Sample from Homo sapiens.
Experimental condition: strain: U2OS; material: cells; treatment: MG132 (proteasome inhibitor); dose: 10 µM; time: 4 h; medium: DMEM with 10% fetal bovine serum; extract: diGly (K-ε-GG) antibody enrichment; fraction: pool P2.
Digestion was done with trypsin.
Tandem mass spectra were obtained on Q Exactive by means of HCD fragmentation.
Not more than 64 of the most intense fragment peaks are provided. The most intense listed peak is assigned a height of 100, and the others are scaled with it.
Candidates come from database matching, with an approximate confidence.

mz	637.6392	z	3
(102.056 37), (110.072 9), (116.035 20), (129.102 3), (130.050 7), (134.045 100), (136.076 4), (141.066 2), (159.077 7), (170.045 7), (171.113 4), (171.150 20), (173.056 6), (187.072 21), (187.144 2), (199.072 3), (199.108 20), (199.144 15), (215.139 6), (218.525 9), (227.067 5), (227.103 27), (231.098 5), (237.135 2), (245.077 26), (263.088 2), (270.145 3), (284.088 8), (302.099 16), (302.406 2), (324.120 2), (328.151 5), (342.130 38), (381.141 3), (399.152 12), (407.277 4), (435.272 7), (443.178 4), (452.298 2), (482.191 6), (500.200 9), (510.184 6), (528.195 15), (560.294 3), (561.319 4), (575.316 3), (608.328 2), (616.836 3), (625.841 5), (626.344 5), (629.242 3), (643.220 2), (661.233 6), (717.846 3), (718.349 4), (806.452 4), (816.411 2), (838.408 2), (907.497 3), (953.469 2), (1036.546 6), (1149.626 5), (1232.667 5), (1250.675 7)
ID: VVVHK(+114.04)ETEITPEDGED
Confidence: secure
Modifications: a diglycine remnant of ubiquitin on K5 | Molecular formula: C80H127N21O33 | Share of listed intensity explained: 82% | Measured neutral mass: 1909.896 Da | Order not shown by the fragments: V3-H4, K5-E6, P11-G14
What each peak is: 102.056 -> imm. E, 110.072 -> imm. H, 116.035 -> y1-H2O, 134.045 -> y1, 159.077 -> internal GE-CO, 171.113 -> internal TP-CO, 171.150 -> a2, 173.056 -> internal DG, 187.072 -> internal GE, 187.144 -> internal IT-CO, 199.108 -> internal TP, 199.144 -> b2, 215.139 -> internal IT, 227.103 -> internal PE, 231.098 -> internal ET, 237.135 -> internal VH, 245.077 -> y2-H2O, 263.088 -> y2, 302.099 -> y3-H2O, 324.120 -> internal PED-H2O, 328.151 -> internal TPE, 342.130 -> internal PED, 399.152 -> internal PEDG, 407.277 -> a4, 435.272 -> b4, 443.178 -> internal TPED, 528.195 -> internal PEDGE, 575.316 -> b9^2+, 616.836 -> b10-H2O^2+, 625.841 -> b10^2+, 626.344 -> b10^2+ 13C, 643.220 -> y6-H2O, 661.233 -> y6, 806.452 -> b6, 907.497 -> b7, 1036.546 -> b8, 1149.626 -> b9, 1232.667 -> b10-H2O, 1250.675 -> b10